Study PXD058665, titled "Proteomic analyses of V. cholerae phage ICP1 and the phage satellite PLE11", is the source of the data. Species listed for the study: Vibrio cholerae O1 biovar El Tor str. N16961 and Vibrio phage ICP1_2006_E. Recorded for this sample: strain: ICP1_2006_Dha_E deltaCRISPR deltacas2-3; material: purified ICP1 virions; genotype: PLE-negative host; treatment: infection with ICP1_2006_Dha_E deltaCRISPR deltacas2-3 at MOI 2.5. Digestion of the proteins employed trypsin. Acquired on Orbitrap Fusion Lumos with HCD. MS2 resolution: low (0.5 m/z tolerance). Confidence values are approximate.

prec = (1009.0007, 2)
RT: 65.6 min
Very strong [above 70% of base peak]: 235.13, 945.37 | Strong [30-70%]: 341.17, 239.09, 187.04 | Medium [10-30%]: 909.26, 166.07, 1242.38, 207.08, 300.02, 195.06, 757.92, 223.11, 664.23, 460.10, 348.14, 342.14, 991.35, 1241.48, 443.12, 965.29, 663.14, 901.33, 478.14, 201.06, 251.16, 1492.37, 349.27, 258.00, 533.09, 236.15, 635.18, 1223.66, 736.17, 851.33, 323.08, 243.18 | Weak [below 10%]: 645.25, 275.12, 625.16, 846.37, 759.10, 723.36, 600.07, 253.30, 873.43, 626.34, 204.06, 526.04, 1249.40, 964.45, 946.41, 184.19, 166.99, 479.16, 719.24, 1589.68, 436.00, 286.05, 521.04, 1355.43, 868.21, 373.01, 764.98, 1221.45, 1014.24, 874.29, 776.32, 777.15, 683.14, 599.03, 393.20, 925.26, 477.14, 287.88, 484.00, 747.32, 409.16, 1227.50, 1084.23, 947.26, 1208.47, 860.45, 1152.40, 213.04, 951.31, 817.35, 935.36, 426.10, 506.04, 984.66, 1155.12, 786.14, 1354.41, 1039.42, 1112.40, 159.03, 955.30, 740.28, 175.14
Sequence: DALEPHISAETLDFHHGK (high)
Theoretical neutral mass: 2015.9701 Da; Cleavages seen: 10 of 17; Source protein: Superoxide dismutase (VC_2045, Q9KQF3); Precursor neutral mass: 2015.987 Da
Fragment annotation: 159.03 a2; 187.04 b2; 204.06 y2; 300.02 b3; 323.08 y3-H2O; 341.17 y3; 460.10 y4-H2O; 478.14 y4; 526.04 b5; 625.16 y5; 635.18 a6; 645.25 b6-H2O; 663.14 b6; 740.28 y6; 776.32 b7; 1241.48 y11